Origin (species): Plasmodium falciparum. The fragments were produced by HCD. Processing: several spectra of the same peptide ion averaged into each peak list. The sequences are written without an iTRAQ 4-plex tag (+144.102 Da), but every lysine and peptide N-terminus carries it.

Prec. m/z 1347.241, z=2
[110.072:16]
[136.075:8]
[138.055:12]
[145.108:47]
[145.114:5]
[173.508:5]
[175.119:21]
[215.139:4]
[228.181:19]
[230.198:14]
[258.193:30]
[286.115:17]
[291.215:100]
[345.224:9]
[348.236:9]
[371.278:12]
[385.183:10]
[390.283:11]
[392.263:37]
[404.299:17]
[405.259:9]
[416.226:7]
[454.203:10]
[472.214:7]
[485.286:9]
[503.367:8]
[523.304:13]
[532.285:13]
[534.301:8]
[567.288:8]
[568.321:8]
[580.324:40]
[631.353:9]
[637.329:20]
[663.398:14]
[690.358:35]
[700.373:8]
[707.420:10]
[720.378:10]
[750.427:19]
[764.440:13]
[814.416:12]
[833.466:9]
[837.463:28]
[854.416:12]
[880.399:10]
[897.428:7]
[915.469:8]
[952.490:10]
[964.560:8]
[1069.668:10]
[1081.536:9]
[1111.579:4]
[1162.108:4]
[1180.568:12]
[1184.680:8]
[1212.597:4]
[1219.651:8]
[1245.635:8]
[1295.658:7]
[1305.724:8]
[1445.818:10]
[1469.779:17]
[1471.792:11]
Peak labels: 291.215 y1 +K, 392.263 y2 +T, 523.304 y3 +M, 580.324 y4 +G, 750.427 y6 +GI, 837.463 y7 +S, 952.490 y8 +D, 1081.536 y9 +E, 1295.658 y11 +TI, 1162.108 y19^2, 258.193 b1 +I, 371.278 b2 +I, 1184.680 b8, 230.198 a1, 485.286 internal PDK, 700.373 internal PDKTN, 814.416 internal PDKTNN, 145.108 whole tag
Assignment: IIPDKTNNTLTIEDSGIGMTK (0.99)
PTMs: only the fixed ones | Elemental formula: C108[13C]9H201N28[15N]3O38S | Explained intensity: 45% | Order not fixed by the main ion series: P3-N8, T9-L10, T11-I12, G16-I17